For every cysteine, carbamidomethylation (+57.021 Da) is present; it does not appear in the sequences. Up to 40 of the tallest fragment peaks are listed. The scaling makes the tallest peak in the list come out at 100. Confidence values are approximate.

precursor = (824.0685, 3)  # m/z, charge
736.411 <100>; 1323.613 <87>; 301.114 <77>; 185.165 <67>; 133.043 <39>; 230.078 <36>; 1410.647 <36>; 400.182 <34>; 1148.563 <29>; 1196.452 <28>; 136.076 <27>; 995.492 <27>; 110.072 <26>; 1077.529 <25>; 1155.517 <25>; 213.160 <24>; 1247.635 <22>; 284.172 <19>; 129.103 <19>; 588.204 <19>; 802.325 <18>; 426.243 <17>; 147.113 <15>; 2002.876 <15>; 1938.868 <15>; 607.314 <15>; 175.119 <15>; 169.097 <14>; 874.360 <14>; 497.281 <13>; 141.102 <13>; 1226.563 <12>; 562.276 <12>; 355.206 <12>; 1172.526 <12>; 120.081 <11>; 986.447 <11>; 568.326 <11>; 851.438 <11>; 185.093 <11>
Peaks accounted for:
147.113: y1
284.172: y2
355.206: y3
426.243: y4
497.281: y5
568.326: y6
736.411: y8
851.438: y9
995.492: y11
1155.517: y12
1226.563: y13
1323.613: y14
1410.647: y15
213.160: b2
129.103: y1-H2O
185.165: a2
141.102: internal-PA-CO
169.097: internal-PA
185.093: internal-SP
110.072: imm H
133.043: imm C(cam)
Proposed peptides:
1. LVCTASLMLASPACGSDPAAAAAHK [secure]
Modifications: only the fixed ones | Elemental formula: C103H172N30O34S3 | Monoisotopic mass: 2469.1814 Da | Share of listed intensity explained: 58% | Bonds covered: 14 of 24 | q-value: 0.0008 | From protein: SFRICE_001244 (LOC118271247, A0A2H1V8B2) | Protein positions: 330-354 | Organism: Spodoptera frugiperda | Observed mass: 2469.184 Da | Order not shown by the fragments: L1-V2, C3-A10, G15-S16, P18-A19

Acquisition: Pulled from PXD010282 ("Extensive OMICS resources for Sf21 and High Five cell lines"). Organisms in this study: Spodoptera frugiperda and Trichoplusia ni. Sample details: strain: Sf21; material: cells; extract: tryptic peptides, high pH reversed-phase prefractionated; method: MaxQuant Andromeda peak list, HCD FTMS. The enzyme used for digestion was trypsin. The software merged each recognised isotope cluster into one peak at charge 1.